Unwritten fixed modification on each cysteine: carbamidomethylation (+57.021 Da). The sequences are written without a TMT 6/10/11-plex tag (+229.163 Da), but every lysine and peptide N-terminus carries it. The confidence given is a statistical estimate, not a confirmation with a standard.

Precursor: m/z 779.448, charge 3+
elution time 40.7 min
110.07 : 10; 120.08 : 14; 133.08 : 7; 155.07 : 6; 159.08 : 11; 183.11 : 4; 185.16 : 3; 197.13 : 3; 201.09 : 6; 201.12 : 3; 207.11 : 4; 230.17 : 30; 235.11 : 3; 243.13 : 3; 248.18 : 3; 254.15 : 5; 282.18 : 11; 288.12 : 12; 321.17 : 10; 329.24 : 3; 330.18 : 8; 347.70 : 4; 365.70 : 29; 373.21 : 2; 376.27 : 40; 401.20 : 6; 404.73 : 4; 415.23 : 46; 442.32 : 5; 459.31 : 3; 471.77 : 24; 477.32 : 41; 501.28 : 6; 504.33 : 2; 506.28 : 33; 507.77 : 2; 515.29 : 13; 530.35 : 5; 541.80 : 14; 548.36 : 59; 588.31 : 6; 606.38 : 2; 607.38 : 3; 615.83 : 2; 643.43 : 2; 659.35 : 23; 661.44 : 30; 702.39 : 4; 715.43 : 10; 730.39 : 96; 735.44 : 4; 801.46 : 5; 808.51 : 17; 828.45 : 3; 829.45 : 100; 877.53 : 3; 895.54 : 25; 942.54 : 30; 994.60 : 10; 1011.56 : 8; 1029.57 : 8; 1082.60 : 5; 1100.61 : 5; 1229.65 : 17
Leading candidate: DGVSAAVISAELVSFLATK
Estimated probability: 99%
Runners-up: none in contention
Chemical formula: C100[13C]8H180N22[15N]2O32
Share of listed intensity explained: 70%
Backbone bonds with an ion: 16 of 18
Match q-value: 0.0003
Neutral mass: 2335.322 Da
Residues whose order the peaks leave open: D1-V3
Annotated peaks: 120.08 is immonium F | 159.08 is internal-SA | 183.11 is internal-IS-H2O | 201.09 is internal-AE | 201.12 is internal-IS | 207.11 is internal-SF-CO | 230.17 is intact tag | 235.11 is internal-SF | 243.13 is internal-EL | 288.12 is internal-SAE | 376.27 is y_1+ | 401.20 is internal-ISAE | 459.31 is y_2-H2O+ | 477.32 is y_2+ | 501.28 is b_3+ | 530.35 is y_3-H2O+ | 548.36 is y_3+ | 588.31 is b_4+ | 643.43 is y_4-H2O+ | 659.35 is b_5+ | 661.44 is y_4+ | 702.39 is a_6+ | 730.39 is b_6+ | 801.46 is a_7+ | 808.51 is y_5+ | 829.45 is b_7+ | 877.53 is y_6-H2O+ | 895.54 is y_6+ | 942.54 is b_8+ | 994.60 is y_7+ | 1011.56 is b_9-H2O+ | 1029.57 is b_9+ | 1082.60 is b_10-H2O+ | 1100.61 is b_10+ | 1229.65 is b_11+

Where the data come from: Peptides were generated by digestion with trypsin. The experiment used HCD for fragmentation.